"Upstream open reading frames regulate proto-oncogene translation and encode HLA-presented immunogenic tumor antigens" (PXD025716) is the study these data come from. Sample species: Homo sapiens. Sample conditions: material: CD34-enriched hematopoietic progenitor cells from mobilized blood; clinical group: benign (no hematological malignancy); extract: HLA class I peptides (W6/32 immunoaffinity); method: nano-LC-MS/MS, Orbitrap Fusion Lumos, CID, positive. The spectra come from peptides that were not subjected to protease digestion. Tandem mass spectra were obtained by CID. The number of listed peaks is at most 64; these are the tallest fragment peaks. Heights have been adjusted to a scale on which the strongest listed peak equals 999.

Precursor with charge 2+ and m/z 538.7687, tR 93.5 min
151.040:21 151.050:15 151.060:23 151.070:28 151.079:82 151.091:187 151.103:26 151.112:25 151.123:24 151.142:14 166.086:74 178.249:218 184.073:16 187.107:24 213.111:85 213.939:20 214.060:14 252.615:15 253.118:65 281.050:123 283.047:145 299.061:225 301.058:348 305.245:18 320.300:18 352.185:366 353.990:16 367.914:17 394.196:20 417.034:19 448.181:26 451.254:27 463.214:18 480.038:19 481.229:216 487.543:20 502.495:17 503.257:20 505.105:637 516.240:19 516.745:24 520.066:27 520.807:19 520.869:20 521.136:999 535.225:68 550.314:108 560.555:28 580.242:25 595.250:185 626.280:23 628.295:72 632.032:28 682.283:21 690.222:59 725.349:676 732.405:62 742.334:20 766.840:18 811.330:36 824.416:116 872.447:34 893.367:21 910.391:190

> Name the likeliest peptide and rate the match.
{"YYLDAVVSF": "high"}

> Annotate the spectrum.
166.086 y1+
253.118 y2+
352.185 y3+
451.254 y4+
463.214 internal YLDA
626.280 b5+
725.349 b6+
824.416 b7+

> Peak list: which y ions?
y1, y2, y3 and y4.

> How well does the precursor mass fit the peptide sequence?
The theoretical m/z is 538.7686, which gives an error of +0.2 ppm.

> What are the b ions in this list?
b5, b6 and b7.

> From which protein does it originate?
AF4/FMR2 family member 4 (AFF4, Q9UHB7), residues 941 to 949.